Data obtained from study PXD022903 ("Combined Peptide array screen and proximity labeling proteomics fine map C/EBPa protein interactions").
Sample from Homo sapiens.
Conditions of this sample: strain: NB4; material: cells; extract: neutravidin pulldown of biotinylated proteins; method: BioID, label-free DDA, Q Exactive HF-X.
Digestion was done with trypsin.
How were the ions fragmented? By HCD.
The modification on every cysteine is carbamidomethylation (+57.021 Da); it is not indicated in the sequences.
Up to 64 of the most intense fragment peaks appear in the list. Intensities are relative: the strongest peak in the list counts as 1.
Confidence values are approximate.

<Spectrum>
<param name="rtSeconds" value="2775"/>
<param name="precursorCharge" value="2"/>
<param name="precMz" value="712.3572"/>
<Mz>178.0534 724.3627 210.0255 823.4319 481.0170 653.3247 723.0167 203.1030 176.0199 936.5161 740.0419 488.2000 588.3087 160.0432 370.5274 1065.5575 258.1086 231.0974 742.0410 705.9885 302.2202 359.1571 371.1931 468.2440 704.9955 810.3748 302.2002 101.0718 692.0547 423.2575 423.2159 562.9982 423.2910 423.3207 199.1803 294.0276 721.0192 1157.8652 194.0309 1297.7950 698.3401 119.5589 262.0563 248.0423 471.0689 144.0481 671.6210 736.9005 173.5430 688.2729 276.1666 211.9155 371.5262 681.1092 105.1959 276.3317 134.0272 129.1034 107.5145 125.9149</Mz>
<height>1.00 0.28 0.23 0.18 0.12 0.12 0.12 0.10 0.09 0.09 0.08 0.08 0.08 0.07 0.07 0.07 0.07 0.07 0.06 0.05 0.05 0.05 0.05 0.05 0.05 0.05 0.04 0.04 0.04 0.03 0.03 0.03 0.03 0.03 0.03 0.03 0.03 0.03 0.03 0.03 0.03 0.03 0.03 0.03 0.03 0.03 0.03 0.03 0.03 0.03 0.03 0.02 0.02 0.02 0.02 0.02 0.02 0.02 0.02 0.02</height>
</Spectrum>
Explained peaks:
mz,ion
724.3627,y_7
823.4319,y_8
653.3247,y_6
203.1030,a_2
936.5161,y_9
488.2000,b_4
588.3087,y_11-H2O++
1065.5575,y_10
231.0974,b_2
359.1571,b_3
371.1931,QEL internal
468.2440,y_4
101.0718,immonium Q
129.1034,y_1-H2O
Putative peptide: TEQELVAGQFSSK [99%]
Modifications: none; Precursor mass error: +0.5 ppm; Bond coverage: 7 of 12; Source protein: Retroelement silencing factor 1 (RESF1, Q9HCM1); Residues: 1270-1282; Taxon: Homo sapiens; Residues whose order the peaks leave open: T1-E2, G8-Q9, F10-K13